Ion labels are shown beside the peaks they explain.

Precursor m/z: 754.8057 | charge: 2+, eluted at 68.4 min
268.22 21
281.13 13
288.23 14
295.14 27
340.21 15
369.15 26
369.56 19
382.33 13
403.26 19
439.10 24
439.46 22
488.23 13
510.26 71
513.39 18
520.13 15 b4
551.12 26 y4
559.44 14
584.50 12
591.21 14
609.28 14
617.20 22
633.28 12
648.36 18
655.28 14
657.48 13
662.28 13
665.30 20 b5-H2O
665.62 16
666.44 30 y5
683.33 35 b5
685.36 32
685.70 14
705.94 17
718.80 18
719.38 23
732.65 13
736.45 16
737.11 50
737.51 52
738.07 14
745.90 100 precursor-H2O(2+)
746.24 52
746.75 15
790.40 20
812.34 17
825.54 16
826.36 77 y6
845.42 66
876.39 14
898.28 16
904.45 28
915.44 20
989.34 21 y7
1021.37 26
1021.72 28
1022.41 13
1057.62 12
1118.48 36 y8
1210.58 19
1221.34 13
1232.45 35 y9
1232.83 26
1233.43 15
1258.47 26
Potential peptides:
  YLNEYC(+57.02)DDFNR | secure
Calculated mass: 1507.6038 Da; Error: -4.6 ppm; Intensity explained: 25%; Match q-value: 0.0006; Protein match: Uncharacterized protein (AB1Y20_015512, A0AB34JYP7); Residues: 93-103; Measured neutral mass: 1507.597 Da; Order not shown by the fragments: Y1-L2, D8-R11

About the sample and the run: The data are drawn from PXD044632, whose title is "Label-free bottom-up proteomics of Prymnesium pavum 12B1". The origin of the sample is Prymnesium parvum. Sample conditions: strain: 12B1; material: lyophilized cell pellet; extract: tryptic peptides (urea/SDS lysate). Digestion enzyme: trypsin. Mass spectrometer: Orbitrap Fusion. Fragmentation method: CID. Fragment masses are of low resolution, good to about 0.5 m/z.